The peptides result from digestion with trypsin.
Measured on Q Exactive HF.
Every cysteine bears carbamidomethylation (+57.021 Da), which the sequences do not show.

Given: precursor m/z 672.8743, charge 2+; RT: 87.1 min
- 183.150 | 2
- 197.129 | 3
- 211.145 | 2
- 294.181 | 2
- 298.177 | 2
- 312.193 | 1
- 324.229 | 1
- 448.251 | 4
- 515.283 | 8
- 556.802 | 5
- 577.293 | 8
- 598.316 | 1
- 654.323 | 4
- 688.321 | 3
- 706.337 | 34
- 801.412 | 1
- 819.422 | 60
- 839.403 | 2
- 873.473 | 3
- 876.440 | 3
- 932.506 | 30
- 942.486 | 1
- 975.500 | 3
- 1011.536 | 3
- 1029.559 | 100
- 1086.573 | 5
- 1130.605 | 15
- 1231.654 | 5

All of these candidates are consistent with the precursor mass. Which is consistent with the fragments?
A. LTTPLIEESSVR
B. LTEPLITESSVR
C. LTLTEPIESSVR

Option: A; peptide: LTTPLIEESSVR.

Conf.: 0.99
Explained peaks: int(PL-CO) = 183.150, b2-H2O = 197.129, int(PL) = 211.145, int(TPL-H2O) = 294.181, b3-H2O = 298.177, int(TPL) = 312.193, int(PLI) = 324.229, y4 = 448.251, y9++ = 515.283, y10-H2O++ = 556.802, y5 = 577.293, y6-H2O = 688.321, y6 = 706.337, y7-H2O = 801.412, y7 = 819.422, y8 = 932.506, y9 = 1029.559, y10 = 1130.605, y11 = 1231.654